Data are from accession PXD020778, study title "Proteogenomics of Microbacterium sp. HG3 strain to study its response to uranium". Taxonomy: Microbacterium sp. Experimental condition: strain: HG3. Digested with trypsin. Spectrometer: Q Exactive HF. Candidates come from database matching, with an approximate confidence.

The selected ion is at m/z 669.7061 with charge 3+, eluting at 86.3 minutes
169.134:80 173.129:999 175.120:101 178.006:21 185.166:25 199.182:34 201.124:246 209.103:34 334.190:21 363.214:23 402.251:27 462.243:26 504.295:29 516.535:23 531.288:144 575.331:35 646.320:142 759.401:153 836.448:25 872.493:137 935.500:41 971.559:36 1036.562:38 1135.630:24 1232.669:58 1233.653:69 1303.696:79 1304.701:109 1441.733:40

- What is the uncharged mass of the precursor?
  2006.096 Da, calculated as (m/z − 1.00728) × 3.

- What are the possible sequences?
  TVLGPVHANFVLLDEINR, very strong

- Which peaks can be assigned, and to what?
  173.13 a2 | 175.12 y1 | 201.12 b2 | 209.10 internal HA | 334.19 internal PVH | 402.25 y3 | 531.29 y4 | 646.32 y5 | 759.40 y6 | 872.49 y7 | 971.56 y8 | 1036.56 b10 | 1135.63 b11 | 1232.67 y10 | 1303.70 y11 | 1304.70 y11 M+1

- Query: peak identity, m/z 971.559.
  The peak at m/z 971.559 is y8: the last 8 residues (VLLDEINR), charge 1+.

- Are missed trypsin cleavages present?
  No site was missed.

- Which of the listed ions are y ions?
  y1, y3, y4, y5, y6, y7, y8, y10 and y11.